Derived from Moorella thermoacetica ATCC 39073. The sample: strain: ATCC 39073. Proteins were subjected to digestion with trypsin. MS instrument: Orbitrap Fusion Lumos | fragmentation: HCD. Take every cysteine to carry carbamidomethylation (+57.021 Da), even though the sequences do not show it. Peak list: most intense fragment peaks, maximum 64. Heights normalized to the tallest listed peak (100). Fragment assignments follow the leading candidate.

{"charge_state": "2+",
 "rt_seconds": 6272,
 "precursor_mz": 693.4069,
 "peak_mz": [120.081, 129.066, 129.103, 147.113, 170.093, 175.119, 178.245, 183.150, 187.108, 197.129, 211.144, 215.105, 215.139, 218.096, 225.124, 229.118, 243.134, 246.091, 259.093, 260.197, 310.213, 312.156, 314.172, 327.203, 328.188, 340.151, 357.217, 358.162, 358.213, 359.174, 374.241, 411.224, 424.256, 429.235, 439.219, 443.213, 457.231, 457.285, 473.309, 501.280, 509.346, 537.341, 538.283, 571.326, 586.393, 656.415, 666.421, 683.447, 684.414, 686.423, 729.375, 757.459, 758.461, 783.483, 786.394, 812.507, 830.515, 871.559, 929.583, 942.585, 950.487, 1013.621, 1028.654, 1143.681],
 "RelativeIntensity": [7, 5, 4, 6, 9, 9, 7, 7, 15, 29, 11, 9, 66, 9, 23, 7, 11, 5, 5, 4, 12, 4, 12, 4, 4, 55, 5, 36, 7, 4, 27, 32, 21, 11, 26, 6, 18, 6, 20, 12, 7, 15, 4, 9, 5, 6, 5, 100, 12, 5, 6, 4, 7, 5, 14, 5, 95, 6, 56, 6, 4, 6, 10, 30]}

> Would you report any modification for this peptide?
None.

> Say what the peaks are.
Imm-F	120.081
y1-H2O	129.103
y1	147.113
PL-CO internal	183.150
DV-CO internal	187.108
PL internal	211.144
DV internal	215.105
a2	215.139
b2-H2O	225.124
ID internal	229.118
b2	243.134
y2	260.197
PLV internal	310.213
DVV internal	314.172
LVN internal	327.203
IDV internal	328.188
b3-H2O	340.151
y3-NH3	357.217
b3	358.162
FPL internal	358.213
y3	374.241
PLVN internal	424.256
a4	429.235
b4-H2O	439.219
b4	457.231
VFPL internal	457.285
y4	473.309
PLVNI internal	537.341
b5-H2O	538.283
y5	586.393
y6-NH3	666.421
y6	683.447
y7	830.515
y8	929.583
y9	1028.654
y10	1143.681

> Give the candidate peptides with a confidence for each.
EIDVVFPLVNIK
Est. probability: 99%

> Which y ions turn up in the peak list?
y1, y2, y3, y4, y5, y6, y7, y8, y9 and y10.

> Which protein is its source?
Aldo/keto reductase (Moth_0964, Q2RJW0), residues 183 to 194; it is shared, with other genes numbering 2.